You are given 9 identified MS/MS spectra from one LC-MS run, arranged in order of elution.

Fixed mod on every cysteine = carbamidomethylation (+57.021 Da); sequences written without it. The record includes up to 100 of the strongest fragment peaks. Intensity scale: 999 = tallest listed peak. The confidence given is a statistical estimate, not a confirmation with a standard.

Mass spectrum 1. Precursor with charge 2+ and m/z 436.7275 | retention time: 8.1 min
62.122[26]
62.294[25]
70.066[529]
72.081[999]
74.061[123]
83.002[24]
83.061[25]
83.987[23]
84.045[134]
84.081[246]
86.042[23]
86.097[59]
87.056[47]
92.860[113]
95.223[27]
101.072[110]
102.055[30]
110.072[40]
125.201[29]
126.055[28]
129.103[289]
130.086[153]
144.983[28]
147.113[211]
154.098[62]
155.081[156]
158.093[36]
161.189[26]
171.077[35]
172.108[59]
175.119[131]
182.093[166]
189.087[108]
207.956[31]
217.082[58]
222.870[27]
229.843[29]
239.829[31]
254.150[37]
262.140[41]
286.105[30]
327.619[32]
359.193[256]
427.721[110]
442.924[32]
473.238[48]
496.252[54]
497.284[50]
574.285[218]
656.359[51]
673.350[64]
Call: QAVTNPDK, good, 95%
Residues the ladder does not order: Q1-A2
Fragment assignments:
mz,ion
147.113,y1
262.140,y2
359.193,y3
473.238,y4
574.285,y5
673.350,y6
129.103,y1-H2O
130.086,y1-NH3
182.093,b2-H2O
496.252,b5-H2O
101.072,a1
172.108,a2
427.721,parent-H2O²⁺
70.066,immonium P
72.081,immonium V
74.061,immonium T
84.045,immonium Q-NH3
84.081,immonium K-NH3
87.056,immonium N

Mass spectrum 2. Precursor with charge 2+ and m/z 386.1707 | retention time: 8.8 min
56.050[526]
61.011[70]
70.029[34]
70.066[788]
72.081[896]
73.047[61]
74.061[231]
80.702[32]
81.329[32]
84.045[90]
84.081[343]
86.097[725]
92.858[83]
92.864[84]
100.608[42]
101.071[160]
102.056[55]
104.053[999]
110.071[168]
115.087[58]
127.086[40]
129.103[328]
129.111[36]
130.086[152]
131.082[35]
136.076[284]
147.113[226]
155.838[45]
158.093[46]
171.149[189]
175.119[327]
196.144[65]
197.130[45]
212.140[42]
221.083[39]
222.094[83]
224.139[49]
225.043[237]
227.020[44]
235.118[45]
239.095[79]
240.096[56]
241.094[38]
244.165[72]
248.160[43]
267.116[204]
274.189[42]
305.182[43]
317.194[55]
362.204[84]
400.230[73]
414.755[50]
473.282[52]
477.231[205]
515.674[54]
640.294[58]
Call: MYDGGTK, good, 95%
Residues the ladder does not order: none
Fragment assignments:
mz,ion
147.113,y1
248.160,y2
305.182,y3
362.204,y4
477.231,y5
640.294,y6
129.103,y1-H2O
130.086,y1-NH3
267.116,a2
74.061,immonium T
84.081,immonium K-NH3
104.053,immonium M
136.076,immonium Y

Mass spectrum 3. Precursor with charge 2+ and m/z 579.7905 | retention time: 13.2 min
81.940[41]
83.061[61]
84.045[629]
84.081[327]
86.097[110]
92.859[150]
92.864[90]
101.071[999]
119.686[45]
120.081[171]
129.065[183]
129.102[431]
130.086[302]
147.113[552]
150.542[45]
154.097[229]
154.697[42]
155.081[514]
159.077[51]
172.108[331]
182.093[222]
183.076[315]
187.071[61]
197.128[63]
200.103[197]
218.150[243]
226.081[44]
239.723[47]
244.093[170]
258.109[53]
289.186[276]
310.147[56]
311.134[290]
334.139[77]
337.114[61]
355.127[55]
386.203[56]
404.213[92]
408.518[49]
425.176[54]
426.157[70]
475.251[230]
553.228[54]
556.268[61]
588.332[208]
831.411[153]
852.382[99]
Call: QAQDQIADAAK, firm, 99%
Residues the ladder does not order: Q1-A2, D4-Q5
Fragment assignments:
mz,ion
147.113,y1
218.150,y2
289.186,y3
404.213,y4
475.251,y5
588.332,y6
831.411,y8
200.103,b2
129.102,y1-H2O
130.086,y1-NH3
386.203,y4-H2O
182.093,b2-H2O
183.076,b2-NH3
310.147,b3-H2O
311.134,b3-NH3
425.176,b4-H2O
426.157,b4-NH3
852.382,b8-H2O
101.071,a1
172.108,a2
159.077,internal AD-CO
187.071,internal AD
244.093,internal QD
258.109,internal ADA
84.045,immonium Q-NH3
84.081,immonium K-NH3
86.097,immonium L/I

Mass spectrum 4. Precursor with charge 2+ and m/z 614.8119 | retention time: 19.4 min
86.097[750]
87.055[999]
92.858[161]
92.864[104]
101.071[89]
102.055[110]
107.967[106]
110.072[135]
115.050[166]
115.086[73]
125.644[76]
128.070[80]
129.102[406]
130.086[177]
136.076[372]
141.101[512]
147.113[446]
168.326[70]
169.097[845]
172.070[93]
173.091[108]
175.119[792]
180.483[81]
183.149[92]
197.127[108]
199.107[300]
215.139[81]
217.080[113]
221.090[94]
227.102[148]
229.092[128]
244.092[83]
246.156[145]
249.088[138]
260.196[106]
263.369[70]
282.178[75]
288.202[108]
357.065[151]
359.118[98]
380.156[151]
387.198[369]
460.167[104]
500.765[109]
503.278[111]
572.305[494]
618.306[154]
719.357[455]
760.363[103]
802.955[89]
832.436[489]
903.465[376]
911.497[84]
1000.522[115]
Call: GGNPALTDEQVK, firm, 99%
Residues the ladder does not order: E9-V11
Fragment assignments:
mz,ion
147.113,y1
503.278,y4
618.306,y5
719.357,y6
832.436,y7
903.465,y8
1000.522,y9
500.765,y9²⁺
115.050,b2
229.092,b3
129.102,y1-H2O
130.086,y1-NH3
380.156,b5-NH3
87.055,a2
282.178,internal PAL
86.097,immonium L/I
101.071,immonium Q
102.055,immonium E

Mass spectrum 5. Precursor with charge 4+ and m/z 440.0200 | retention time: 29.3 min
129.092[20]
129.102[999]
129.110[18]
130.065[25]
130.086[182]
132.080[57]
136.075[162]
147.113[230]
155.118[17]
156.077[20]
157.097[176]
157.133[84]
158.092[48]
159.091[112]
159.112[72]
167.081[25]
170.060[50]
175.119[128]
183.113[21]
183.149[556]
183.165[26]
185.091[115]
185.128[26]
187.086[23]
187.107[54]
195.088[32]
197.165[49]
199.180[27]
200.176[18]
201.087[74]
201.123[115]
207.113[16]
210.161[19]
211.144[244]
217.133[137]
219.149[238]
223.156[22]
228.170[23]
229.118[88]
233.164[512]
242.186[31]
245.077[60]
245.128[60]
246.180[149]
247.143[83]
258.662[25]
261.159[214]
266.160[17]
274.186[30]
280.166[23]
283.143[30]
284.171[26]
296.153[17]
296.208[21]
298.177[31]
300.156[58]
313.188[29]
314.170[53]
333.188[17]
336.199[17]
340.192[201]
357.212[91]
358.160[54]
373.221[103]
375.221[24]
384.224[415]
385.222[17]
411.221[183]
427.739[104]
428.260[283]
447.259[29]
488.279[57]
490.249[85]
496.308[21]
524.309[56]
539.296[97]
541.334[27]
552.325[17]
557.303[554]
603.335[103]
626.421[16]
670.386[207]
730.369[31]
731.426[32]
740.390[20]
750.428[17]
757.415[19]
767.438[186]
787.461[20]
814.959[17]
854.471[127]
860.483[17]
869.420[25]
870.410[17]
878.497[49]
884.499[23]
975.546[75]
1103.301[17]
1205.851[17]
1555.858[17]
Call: KVEAIIKPFKLDEVK, firm, 99%
Residues the ladder does not order: K1-V2, A4-I5
Fragment assignments:
mz,ion
147.113,y1
246.180,y2
375.221,y3
490.249,y4
603.335,y5
731.426,y6
878.497,y7
975.546,y8
488.279,y8²⁺
552.325,y9²⁺
228.170,b2
357.212,b3
541.334,b5
129.102,y1-H2O
130.086,y1-NH3
860.483,y7-H2O
210.161,b2-H2O
211.144,b2-NH3
411.221,b4-NH3
524.309,b5-NH3
200.176,a2
300.156,internal VEA
314.170,internal EAI
358.160,internal LDE
373.221,internal KPF

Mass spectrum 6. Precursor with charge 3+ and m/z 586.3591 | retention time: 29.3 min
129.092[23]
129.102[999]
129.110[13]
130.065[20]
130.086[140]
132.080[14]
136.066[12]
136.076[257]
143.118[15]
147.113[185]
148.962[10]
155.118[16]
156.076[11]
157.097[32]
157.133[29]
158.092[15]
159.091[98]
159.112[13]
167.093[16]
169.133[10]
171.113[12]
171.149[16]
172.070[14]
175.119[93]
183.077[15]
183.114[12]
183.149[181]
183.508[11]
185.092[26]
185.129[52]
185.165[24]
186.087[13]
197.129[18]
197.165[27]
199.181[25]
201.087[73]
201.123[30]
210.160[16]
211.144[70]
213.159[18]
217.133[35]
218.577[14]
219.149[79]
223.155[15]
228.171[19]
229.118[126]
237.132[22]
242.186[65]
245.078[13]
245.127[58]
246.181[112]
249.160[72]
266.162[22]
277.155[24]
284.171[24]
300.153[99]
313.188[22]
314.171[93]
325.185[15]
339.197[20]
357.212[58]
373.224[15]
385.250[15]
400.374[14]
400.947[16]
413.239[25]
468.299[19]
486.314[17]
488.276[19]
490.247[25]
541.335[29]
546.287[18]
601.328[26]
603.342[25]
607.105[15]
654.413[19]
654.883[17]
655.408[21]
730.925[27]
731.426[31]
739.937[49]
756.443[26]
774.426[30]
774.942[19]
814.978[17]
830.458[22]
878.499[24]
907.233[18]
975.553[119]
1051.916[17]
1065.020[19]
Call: KVEAIIKPFKLDEVK, firm, 99%
Residues the ladder does not order: A4-I5, D12-E13
Fragment assignments:
mz,ion
147.113,y1
246.181,y2
490.247,y4
603.342,y5
731.426,y6
878.499,y7
975.553,y8
488.276,y8²⁺
814.978,y14²⁺
228.171,b2
357.212,b3
541.335,b5
654.413,b6
756.443,b13²⁺
129.102,y1-H2O
130.086,y1-NH3
210.160,b2-H2O
211.144,b2-NH3
339.197,b3-H2O
300.153,internal VEA
314.171,internal EAI
373.224,internal KPF
413.239,internal VEAI

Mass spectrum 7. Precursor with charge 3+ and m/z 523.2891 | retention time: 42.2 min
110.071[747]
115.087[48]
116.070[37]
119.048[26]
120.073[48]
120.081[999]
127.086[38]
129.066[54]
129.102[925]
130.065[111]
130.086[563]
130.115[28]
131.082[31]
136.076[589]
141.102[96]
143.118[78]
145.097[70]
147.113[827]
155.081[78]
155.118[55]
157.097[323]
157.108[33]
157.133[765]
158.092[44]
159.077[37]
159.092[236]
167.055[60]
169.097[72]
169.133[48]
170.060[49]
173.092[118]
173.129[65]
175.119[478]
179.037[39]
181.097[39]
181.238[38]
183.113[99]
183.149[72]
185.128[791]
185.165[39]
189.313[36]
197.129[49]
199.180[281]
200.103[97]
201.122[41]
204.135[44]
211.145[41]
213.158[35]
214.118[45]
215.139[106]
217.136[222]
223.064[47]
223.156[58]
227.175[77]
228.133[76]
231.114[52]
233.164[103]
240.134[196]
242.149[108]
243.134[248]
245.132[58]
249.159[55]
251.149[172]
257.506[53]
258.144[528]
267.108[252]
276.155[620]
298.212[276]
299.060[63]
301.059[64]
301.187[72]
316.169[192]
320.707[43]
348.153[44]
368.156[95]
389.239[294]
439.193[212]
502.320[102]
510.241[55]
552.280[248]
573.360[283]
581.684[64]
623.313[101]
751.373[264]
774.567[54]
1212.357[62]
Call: ATEHIAQMLAIIEK, firm, 99%
Residues the ladder does not order: A1-T2, E3-H4, M8-L9
Fragment assignments:
mz,ion
147.113,y1
276.155,y2
389.239,y3
502.320,y4
573.360,y5
173.092,b2
439.193,b4
552.280,b5
623.313,b6
751.373,b7
129.102,y1-H2O
130.086,y1-NH3
258.144,y2-H2O
155.081,b2-H2O
145.097,a2
298.212,internal LAI
316.169,internal MLA
368.156,internal TEH
110.071,immonium H

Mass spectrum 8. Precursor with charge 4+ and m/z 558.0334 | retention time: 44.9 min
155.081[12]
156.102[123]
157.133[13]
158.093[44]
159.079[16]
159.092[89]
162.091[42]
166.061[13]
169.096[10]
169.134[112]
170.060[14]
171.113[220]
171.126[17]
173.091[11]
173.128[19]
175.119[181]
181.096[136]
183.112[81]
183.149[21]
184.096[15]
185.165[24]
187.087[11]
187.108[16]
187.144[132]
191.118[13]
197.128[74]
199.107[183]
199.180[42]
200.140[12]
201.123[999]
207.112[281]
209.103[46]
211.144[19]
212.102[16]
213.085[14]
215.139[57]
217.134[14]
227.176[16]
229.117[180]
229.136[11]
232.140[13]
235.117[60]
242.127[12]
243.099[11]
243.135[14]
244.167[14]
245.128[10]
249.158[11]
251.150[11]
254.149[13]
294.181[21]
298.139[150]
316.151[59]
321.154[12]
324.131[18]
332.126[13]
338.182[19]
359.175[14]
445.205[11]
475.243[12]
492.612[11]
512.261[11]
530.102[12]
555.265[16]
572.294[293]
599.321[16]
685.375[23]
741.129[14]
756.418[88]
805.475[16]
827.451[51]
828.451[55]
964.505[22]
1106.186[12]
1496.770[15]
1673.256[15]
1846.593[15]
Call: DISFPTISAFGEHAAIPHYR, firm, 99%
Residues the ladder does not order: D1-I2, F4-E12
Fragment assignments:
mz,ion
175.119,y1
338.182,y2
475.243,y3
572.294,y4
685.375,y5
756.418,y6
827.451,y7
964.505,y8
229.117,b2
316.151,b3
158.093,y1-NH3
321.154,y2-NH3
555.265,y4-NH3
298.139,b3-H2O
445.205,b4-H2O
201.123,a2
171.113,internal PT-CO
181.096,internal PT-H2O
183.149,internal IP-CO
187.144,internal TI-CO
197.128,internal TI-H2O
199.107,internal PT
209.103,internal HA
211.144,internal IP
215.139,internal TI
217.134,internal FP-CO
235.117,internal PH
245.128,internal FP
324.131,internal GEH

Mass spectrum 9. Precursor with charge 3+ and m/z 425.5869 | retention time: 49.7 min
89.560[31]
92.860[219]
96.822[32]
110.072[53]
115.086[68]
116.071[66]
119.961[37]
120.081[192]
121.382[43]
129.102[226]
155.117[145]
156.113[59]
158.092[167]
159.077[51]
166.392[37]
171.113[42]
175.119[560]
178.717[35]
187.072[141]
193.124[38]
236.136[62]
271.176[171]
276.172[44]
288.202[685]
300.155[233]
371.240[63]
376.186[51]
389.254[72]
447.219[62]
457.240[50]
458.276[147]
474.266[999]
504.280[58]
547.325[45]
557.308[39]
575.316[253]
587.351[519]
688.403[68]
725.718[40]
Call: KFLDAILGELR, firm, 99%
Residues the ladder does not order: K1-F2, G8-E9
Fragment assignments:
mz,ion
175.119,y1
288.202,y2
474.266,y4
587.351,y5
276.172,b2
389.254,b3
504.280,b4
575.316,b5
688.403,b6
158.092,y1-NH3
271.176,y2-NH3
457.240,y4-NH3
371.240,b3-H2O
557.308,b5-H2O
547.325,a5
159.077,internal DA-CO
171.113,internal LG
187.072,internal DA
300.155,internal LDA
376.186,internal FLD
120.081,immonium F

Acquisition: Microbial communities from a methane-fed bioreactor using selenate as the electron acceptor were studied to link community members to methane oxidation and selenate reduction. Metagenomes from biological replicates served as the protein database for metaproteomic detection of expressed proteins. Sample details: organism: bioreactor microbial community (Methylocystis, Pseudoxanthomonas, Meiothermus); treatment: methane with selenate as electron acceptor. The protease used was trypsin. MS/MS on Q Exactive Plus, fragmentation by HCD.